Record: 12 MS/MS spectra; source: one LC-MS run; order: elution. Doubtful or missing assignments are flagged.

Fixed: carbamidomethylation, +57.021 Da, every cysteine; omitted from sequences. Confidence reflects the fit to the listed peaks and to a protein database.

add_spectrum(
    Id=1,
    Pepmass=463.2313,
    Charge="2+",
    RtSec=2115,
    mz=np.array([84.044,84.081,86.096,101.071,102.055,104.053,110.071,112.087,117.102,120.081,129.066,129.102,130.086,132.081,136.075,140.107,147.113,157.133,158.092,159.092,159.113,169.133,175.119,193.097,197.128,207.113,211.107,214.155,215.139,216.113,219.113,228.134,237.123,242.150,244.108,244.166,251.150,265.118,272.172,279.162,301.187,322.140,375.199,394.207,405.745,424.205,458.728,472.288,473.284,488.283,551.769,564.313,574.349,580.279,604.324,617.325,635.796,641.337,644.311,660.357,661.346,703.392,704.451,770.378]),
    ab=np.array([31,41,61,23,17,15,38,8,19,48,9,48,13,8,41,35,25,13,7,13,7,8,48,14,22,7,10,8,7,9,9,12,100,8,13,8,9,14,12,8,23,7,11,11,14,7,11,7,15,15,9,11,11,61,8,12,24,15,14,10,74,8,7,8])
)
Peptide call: TYGMGK(prop)GR, 0.85
Share of listed intensity explained: 27%; Observed mass: 924.448 Da
Marked peaks: {"104.05": "imm. M", "112.09": "imm. R-NH3", "136.08": "imm. Y", "158.09": "y1-NH3", "175.12": "y1", "237.12": "a2", "265.12": "b2", "322.14": "b3", "473.28": "y4", "604.32": "y5", "661.35": "y6"}

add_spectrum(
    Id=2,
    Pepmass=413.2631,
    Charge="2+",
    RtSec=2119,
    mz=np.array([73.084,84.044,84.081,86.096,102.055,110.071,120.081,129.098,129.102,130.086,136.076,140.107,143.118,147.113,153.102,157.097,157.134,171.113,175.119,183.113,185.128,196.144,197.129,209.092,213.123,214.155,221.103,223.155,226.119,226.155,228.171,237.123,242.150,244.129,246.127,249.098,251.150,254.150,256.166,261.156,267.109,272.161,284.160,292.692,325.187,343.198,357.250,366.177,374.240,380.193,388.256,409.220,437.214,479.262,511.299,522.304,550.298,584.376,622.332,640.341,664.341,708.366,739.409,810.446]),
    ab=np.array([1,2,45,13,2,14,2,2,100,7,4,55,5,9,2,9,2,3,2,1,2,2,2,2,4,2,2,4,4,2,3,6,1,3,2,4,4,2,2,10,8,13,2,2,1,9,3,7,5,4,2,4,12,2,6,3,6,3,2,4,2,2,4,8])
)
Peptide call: unidentified
Observed mass: 824.512 Da

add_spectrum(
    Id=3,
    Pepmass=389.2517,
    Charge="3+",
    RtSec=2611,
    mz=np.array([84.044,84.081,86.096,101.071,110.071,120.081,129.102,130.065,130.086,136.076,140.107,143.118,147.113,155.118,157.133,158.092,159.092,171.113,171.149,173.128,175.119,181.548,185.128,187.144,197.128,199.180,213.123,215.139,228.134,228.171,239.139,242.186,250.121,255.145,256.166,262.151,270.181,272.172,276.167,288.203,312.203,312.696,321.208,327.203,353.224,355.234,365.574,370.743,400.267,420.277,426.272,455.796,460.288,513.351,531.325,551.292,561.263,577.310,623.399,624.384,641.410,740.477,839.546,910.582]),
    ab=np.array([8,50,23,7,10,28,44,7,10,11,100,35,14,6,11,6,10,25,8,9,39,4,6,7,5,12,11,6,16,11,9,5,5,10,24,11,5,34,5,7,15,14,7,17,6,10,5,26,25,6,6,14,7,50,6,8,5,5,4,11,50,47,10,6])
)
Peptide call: AK(prop)AVVQLKPR, 0.90
Share of listed intensity explained: 60%; Observed mass: 1164.733 Da
Marked peaks: {"84.04": "imm. Q-NH3", "84.08": "imm. K-NH3", "86.10": "imm. L/I", "101.07": "imm. Q", "143.12": "internal AV-CO", "158.09": "y1-NH3", "171.11": "internal AV", "175.12": "y1", "228.13": "internal VQ", "228.17": "a2", "239.14": "b2-NH3", "242.19": "internal LK", "255.15": "y2-NH3", "256.17": "b2", "270.18": "internal AVV", "272.17": "y2", "312.70": "y5-NH3++", "321.21": "y5++", "327.20": "b3", "355.23": "internal K(prop)AV", "365.57": "y9+++", "370.74": "y6++", "400.27": "y3", "420.28": "y7++", "426.27": "b4", "455.80": "y8++", "513.35": "y4", "624.38": "y5-NH3", "641.41": "y5", "740.48": "y6", "839.55": "y7", "910.58": "y8"}

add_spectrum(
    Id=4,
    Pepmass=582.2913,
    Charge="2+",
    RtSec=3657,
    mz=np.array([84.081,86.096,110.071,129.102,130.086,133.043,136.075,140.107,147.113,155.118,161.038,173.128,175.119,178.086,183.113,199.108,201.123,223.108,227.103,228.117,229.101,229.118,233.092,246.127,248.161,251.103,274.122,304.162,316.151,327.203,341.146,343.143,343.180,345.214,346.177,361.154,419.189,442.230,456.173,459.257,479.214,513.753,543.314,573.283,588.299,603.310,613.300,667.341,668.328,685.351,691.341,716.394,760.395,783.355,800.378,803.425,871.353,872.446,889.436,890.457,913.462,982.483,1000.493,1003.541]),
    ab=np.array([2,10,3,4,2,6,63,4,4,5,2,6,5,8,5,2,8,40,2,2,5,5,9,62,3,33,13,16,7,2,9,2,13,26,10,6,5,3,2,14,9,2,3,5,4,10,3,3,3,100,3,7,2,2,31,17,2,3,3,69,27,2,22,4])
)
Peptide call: CLSSLK(prop)DER, 0.90
Share of listed intensity explained: 32%; Observed mass: 1162.568 Da
Marked peaks: {"86.10": "imm. L/I", "133.04": "a1", "175.12": "y1", "246.13": "a2", "274.12": "b2", "304.16": "y2", "343.14": "b3-H2O", "361.15": "b3", "419.19": "y3", "573.28": "precursor-H2O++", "603.31": "y4", "716.39": "y5", "803.43": "y6", "872.45": "y7-H2O", "890.46": "y7", "1003.54": "y8"}

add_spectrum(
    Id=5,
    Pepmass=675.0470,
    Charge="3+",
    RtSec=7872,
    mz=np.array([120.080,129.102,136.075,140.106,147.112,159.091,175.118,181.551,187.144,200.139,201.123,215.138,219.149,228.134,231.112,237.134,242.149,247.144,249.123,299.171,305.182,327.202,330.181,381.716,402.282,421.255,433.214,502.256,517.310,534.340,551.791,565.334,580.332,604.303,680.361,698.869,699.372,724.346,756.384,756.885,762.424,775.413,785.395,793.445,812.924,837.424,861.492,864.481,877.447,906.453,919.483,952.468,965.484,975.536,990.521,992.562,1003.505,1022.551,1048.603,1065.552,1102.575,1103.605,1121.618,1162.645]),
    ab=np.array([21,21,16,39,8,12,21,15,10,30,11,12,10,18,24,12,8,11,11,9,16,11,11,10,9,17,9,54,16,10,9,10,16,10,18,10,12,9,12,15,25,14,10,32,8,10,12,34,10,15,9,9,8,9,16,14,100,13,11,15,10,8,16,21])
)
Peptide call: VHK(prop)INNVNK(prop)ALDFIASK, 0.90
Share of listed intensity explained: 32%; Observed mass: 2022.119 Da
Marked peaks: {"120.08": "imm. F", "129.10": "y1-H2O", "147.11": "y1", "201.12": "y4-NH3++", "237.13": "b2", "305.18": "y3", "381.72": "b6++", "421.26": "b3", "517.31": "b4-NH3", "534.34": "b4", "565.33": "y5", "580.33": "b9++", "680.36": "y6", "762.42": "b6", "793.45": "y7", "861.49": "b7", "864.48": "y8", "975.54": "b8", "1048.60": "y9", "1162.65": "y10"}

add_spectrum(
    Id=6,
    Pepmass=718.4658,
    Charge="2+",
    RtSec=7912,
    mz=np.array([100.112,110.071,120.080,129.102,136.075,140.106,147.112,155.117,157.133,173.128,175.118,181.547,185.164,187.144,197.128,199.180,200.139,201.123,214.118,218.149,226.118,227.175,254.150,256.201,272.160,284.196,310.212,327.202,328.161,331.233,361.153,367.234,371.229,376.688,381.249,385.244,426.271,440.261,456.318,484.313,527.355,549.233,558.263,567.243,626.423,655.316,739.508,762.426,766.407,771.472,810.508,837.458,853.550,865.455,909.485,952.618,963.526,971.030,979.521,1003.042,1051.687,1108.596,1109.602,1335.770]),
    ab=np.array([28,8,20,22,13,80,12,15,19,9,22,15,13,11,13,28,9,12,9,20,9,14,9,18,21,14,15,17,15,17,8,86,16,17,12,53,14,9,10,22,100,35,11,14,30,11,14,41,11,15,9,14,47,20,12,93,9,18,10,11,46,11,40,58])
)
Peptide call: LSK(prop)VVNIVPVIAK, 0.90
Share of listed intensity explained: 48%; Observed mass: 1434.917 Da
Marked peaks: {"129.10": "y1-H2O", "147.11": "y1", "173.13": "a2", "200.14": "y2-H2O", "201.12": "b2", "218.15": "y2", "284.20": "internal VIA", "310.21": "internal IVP", "327.20": "internal VNI", "331.23": "y3", "367.23": "b3-H2O", "371.23": "internal SK(prop)V", "381.25": "internal PVIA", "385.24": "b3", "426.27": "internal VVNI", "456.32": "a4", "484.31": "b4", "527.36": "y5", "626.42": "y6", "739.51": "y7", "810.51": "b7", "853.55": "y8", "952.62": "y9", "1051.69": "y10"}

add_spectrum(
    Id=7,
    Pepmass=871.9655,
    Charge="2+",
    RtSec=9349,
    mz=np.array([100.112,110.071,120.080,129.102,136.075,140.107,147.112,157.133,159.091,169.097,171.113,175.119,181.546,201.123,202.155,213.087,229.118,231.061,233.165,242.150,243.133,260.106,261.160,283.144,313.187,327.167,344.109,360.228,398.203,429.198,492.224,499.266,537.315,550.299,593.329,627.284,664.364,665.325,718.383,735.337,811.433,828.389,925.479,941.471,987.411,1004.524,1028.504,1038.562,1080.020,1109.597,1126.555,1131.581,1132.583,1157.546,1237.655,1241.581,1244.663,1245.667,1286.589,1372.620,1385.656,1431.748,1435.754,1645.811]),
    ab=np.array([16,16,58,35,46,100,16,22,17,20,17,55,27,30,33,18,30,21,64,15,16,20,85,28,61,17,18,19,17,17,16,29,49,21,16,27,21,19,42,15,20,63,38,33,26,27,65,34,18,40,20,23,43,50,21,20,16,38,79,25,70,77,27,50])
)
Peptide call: K(prop)QWLQEVK(prop)VMADR, 0.40
Observed mass: 1741.916 Da
Marked peaks: {"157.13": "a1", "159.09": "imm. W", "175.12": "y1", "313.19": "b2", "492.22": "y4", "499.27": "b3", "1131.58": "y9", "1244.66": "y10"}

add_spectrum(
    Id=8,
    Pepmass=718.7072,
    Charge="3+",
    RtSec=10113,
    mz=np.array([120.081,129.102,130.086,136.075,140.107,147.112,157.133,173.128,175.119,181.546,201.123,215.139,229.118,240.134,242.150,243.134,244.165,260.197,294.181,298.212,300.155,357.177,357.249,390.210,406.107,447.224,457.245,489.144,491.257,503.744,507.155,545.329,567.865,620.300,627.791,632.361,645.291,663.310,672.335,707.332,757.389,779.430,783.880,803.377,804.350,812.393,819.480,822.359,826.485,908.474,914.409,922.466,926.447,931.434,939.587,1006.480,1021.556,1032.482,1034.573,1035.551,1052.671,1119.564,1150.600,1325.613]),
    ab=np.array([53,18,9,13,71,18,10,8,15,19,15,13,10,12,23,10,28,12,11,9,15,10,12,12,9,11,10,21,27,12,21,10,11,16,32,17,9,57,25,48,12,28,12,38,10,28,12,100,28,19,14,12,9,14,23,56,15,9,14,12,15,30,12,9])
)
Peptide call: LQDFK(prop)SFLLK(prop)DSETSQR, 0.90
Share of listed intensity explained: 36%; Observed mass: 2153.100 Da
Marked peaks: {"120.08": "imm. F", "175.12": "y1", "242.15": "b2", "357.18": "b3", "390.21": "y3", "447.22": "internal DFK(prop)", "491.26": "y4", "503.74": "y8++", "620.30": "y5", "707.33": "y6", "757.39": "b6-H2O", "804.35": "y7-H2O", "822.36": "y7", "922.47": "b7", "1006.48": "y8", "1035.55": "b8", "1119.56": "y9"}

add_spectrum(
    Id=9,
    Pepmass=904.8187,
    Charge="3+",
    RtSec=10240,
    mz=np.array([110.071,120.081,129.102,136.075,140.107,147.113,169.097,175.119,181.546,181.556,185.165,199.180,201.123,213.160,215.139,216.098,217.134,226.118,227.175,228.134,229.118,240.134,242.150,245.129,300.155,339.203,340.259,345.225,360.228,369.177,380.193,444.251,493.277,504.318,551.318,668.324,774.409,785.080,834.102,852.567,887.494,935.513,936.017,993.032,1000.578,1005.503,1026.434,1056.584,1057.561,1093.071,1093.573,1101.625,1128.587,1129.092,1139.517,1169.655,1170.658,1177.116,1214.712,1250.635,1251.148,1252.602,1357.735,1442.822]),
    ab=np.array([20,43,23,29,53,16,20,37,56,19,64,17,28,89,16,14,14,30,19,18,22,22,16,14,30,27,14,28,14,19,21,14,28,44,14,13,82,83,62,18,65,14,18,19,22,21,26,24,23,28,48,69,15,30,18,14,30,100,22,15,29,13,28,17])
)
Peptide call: VIFPAAEDK(prop)DQDLITIIGKEDAVR, 0.85
Share of listed intensity explained: 65%; Observed mass: 2711.434 Da
Marked peaks: {"120.08": "imm. F", "169.10": "internal PA", "175.12": "y1", "185.17": "a2", "199.18": "internal LI-CO", "201.12": "internal DL-CO", "213.16": "b2", "215.14": "internal IT", "217.13": "internal FP-CO", "227.18": "internal LI", "229.12": "internal DL", "240.13": "internal PAA", "245.13": "internal FP", "300.16": "internal DK(prop)", "345.23": "y3", "360.23": "b3", "369.18": "internal PAAE", "444.25": "y8++", "551.32": "y10++", "668.32": "internal PAAEDK(prop)", "774.41": "y7", "785.08": "y21+++", "834.10": "y22+++", "887.49": "y8", "935.51": "y16++", "936.02": "y16++ isotope", "993.03": "y17++", "1000.58": "y9", "1057.56": "y18++", "1093.07": "y19++", "1093.57": "y19++ isotope", "1101.63": "y10", "1128.59": "y20++", "1129.09": "y20++ isotope", "1177.12": "y21++", "1214.71": "y11", "1442.82": "y13"}

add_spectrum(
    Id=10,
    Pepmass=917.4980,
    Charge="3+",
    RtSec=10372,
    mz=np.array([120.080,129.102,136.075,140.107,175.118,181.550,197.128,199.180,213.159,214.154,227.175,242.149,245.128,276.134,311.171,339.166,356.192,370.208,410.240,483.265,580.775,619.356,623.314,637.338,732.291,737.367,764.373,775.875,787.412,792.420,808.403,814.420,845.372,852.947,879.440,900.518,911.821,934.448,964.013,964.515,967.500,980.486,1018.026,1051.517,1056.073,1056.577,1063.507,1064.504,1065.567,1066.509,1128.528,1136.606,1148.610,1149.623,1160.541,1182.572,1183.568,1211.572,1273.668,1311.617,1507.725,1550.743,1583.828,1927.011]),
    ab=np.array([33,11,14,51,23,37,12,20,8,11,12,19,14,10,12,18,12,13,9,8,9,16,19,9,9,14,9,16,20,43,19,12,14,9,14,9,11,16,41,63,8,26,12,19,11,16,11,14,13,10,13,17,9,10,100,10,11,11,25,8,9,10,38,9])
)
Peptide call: QLNVNAK(prop)PFVPNVHAAEFVPSFLR, 0.40
Observed mass: 2749.472 Da
Marked peaks: {"120.08": "imm. F", "175.12": "y1", "214.15": "a2", "242.15": "b2", "311.17": "internal VPN", "339.17": "b3-NH3", "356.19": "b3", "370.21": "internal NAK(prop)", "410.24": "internal VPNV", "619.36": "y5", "623.31": "b6-NH3", "637.34": "y11++", "792.42": "y14++", "911.82": "precursor-NH3+++", "964.01": "y17++", "964.52": "y17++ isotope", "1056.07": "y18++", "1056.58": "y18++ isotope", "1065.57": "y9", "1136.61": "y10", "1148.61": "y20++", "1273.67": "y11", "1583.83": "y14", "1927.01": "y17"}

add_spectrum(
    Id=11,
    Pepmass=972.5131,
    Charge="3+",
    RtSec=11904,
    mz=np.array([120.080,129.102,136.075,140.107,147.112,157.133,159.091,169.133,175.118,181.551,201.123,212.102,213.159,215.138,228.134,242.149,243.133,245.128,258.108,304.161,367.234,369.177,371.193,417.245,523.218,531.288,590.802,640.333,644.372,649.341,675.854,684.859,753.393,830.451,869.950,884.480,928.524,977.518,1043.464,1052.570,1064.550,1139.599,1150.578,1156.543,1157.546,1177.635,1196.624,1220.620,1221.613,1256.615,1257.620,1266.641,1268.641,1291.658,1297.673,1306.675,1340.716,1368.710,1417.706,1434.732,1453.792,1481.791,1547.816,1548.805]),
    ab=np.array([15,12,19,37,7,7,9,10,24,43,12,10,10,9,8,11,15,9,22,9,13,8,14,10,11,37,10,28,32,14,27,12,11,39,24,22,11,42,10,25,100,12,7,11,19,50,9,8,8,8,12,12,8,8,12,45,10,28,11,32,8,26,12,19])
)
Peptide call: VTK(prop)LDRDPASGTALQEISFWLNLER, 0.90
Share of listed intensity explained: 71%; Observed mass: 2914.517 Da
Marked peaks: {"120.08": "imm. F", "159.09": "imm. W", "175.12": "y1", "201.12": "b2", "215.14": "internal EI-CO", "228.13": "internal LN", "242.15": "internal LQ", "243.13": "internal EI", "258.11": "internal QE", "304.16": "y2", "367.23": "b3-H2O", "371.19": "internal LQE", "417.25": "y3", "531.29": "y4", "640.33": "b12-H2O++", "644.37": "y5", "649.34": "b12++", "675.85": "b13-H2O++", "684.86": "b13++", "830.45": "y6", "869.95": "b16++", "884.48": "b7", "977.52": "y7", "1052.57": "b9", "1064.55": "y8", "1139.60": "b10", "1177.64": "y9", "1196.62": "b11", "1297.67": "b12", "1306.68": "y10", "1340.72": "a13", "1368.71": "b13", "1417.71": "y11-NH3", "1434.73": "y11", "1453.79": "a14", "1481.79": "b14", "1547.82": "y12"}

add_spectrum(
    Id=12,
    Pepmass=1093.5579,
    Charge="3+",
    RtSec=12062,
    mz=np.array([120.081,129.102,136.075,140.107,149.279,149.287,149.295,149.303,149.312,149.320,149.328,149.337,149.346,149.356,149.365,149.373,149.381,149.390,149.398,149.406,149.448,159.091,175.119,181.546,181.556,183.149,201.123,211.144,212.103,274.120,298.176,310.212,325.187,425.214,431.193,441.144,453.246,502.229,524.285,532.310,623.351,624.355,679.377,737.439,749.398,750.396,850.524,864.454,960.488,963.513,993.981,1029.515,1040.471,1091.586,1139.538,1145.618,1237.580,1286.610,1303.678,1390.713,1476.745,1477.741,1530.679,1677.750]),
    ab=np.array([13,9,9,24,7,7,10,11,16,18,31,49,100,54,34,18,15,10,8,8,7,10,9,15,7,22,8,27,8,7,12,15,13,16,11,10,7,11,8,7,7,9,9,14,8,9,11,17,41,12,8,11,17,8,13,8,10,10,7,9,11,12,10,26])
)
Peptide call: SWTDVSLLPAFDAVGQLSSGTK(prop)PNPQVYSR at M+2, 0.40
Observed mass: 3277.652 Da (M+2 peak)
Marked peaks: {"120.08": "imm. F", "136.08": "imm. Y", "159.09": "imm. W", "175.12": "y1", "274.12": "b2", "425.21": "y3", "524.29": "y4", "749.40": "y6", "750.40": "y6 isotope", "960.49": "y8", "1476.75": "y13", "1477.74": "y13 isotope"}

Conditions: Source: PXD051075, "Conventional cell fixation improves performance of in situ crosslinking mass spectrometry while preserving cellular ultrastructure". Species listed for the study: Escherichia coli and Homo sapiens. Live, formaldehyde-fixed or fixed+permeabilized A549 cells labeled with 1 mM NHS ester for 30 min, Tris-quenched, formaldehyde reversed by boiling, SP3 cleanup, trypsin digest, C18 ZipTip; nanoLC C18 50 cm, Orbitrap Eclipse DDA stepped HCD. Experimental condition: strain: A549; material: cells; treatment: 4% formaldehyde fixation; dose: 1 mM labeling reagent; time: 30 min labeling; medium: Ham's F-12K with 10% FBS. Digestion of the proteins employed trypsin. The measurements used Orbitrap Eclipse as the mass spectrometer and HCD for fragmentation.